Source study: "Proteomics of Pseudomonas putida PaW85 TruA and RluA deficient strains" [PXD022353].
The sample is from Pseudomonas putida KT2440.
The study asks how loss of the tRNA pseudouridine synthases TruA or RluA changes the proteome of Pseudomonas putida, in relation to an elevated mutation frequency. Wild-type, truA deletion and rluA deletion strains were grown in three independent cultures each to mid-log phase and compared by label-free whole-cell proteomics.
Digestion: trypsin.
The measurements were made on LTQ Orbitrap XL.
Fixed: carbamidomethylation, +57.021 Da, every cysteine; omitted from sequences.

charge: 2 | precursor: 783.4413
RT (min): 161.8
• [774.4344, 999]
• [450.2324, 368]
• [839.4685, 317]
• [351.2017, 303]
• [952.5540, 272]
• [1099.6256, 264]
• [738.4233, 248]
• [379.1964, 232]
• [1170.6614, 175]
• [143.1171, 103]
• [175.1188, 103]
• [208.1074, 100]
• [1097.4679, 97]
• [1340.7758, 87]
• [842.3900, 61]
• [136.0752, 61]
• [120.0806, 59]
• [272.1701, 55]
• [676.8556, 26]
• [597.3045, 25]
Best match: QPGLAFITPQQPLR
How sure: 50%
Also possible: QPGLAFLTPQQPLR [50%]
Mass alone cannot separate the I and L versions.
Measured neutral mass: 1564.868 Da
Peak annotations (first sequence):
• [774.4344, 999] [parent-H2O^2]
• [450.2324, 368] [b5-NH3]
• [839.4685, 317] [y7]
• [351.2017, 303] [?]
• [952.5540, 272] [y8]
• [1099.6256, 264] [y9]
• [738.4233, 248] [y6]
• [379.1964, 232] [b4-NH3]
• [1170.6614, 175] [y10]
• [143.1171, 103] [?]
• [175.1188, 103] [y1]
• [208.1074, 100] [b2-H2O]
• [1097.4679, 97] [?]
• [1340.7758, 87] [y12]
• [842.3900, 61] [?]
• [136.0752, 61] [?]
• [120.0806, 59] [F immonium]
• [272.1701, 55] [?]
• [676.8556, 26] [?]
• [597.3045, 25] [b6-NH3]